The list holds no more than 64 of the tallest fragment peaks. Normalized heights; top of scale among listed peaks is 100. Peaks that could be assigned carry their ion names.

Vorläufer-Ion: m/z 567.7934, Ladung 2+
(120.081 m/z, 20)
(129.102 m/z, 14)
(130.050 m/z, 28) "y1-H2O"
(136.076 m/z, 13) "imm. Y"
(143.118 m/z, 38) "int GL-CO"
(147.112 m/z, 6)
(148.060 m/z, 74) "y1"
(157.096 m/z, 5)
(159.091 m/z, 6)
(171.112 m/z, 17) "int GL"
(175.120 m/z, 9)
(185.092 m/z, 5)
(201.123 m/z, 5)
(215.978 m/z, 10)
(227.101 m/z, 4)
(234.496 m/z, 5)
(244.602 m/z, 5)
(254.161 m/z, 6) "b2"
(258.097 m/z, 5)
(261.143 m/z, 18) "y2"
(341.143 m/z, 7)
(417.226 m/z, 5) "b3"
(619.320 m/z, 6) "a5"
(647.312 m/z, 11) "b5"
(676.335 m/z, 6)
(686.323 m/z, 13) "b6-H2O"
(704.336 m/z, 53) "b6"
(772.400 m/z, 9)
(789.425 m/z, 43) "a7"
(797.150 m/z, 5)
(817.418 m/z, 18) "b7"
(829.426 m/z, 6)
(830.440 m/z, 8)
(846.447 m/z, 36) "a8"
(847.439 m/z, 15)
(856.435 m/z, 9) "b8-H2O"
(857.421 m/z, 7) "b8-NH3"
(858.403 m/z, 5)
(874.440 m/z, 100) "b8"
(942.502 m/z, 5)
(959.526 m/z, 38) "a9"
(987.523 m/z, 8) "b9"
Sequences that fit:
  RPYTEGLGLE	firm
Modified residues: none
Theoretical neutral mass: 1133.5717 Da
Precursor mass error: +0.5 ppm
Backbone bonds with an ion: 7 of 9
Measured neutral mass: 1133.572 Da
Stretches of unproven order: R1-P2, T4-E5

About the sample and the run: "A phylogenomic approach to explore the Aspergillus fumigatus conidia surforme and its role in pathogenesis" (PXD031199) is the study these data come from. Sample details: material: conidial surface peptides (trypsin shaving); medium: potato dextrose agar. Enzyme used for proteolysis: trypsin. Instrument: Q Exactive HF.